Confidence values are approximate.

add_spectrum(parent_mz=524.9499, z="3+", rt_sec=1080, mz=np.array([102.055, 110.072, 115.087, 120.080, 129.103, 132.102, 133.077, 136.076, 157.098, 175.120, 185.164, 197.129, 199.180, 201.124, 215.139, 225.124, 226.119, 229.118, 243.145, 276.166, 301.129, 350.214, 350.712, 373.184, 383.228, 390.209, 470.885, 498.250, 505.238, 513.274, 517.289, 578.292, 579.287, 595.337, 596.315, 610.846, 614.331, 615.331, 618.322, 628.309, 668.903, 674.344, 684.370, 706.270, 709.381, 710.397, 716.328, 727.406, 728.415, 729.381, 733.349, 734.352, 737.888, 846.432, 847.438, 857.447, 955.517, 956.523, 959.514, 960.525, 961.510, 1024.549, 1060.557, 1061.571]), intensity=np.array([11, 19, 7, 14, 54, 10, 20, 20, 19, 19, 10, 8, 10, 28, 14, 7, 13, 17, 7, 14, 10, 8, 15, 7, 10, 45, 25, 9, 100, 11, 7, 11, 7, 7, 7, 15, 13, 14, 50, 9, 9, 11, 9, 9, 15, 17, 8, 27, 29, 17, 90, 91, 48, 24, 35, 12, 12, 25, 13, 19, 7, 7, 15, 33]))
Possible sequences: {"VGNNKTLLDIDNTR": 0.99}
Calculated mass: 1571.8267 Da
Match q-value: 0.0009
Measured neutral mass: 1571.828 Da
Fragment assignments:
129.103,a2
157.098,b2
175.120,y1
197.129,int TL-H2O
201.124,int LD-CO
215.139,int TL
229.118,int LD
243.145,a3
276.166,y2
373.184,y3-NH3
390.209,y3
505.238,y4
513.274,b5
596.315,b6-H2O
614.331,b6
618.322,y5
716.328,y6-NH3
727.406,b7
733.349,y6
846.432,y7
955.517,b9
959.514,y8
1060.557,y9

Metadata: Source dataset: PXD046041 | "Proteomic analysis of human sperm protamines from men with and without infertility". The specimen is from Homo sapiens. The protease used was trypsin. The mass spectrometer was Orbitrap Fusion Lumos.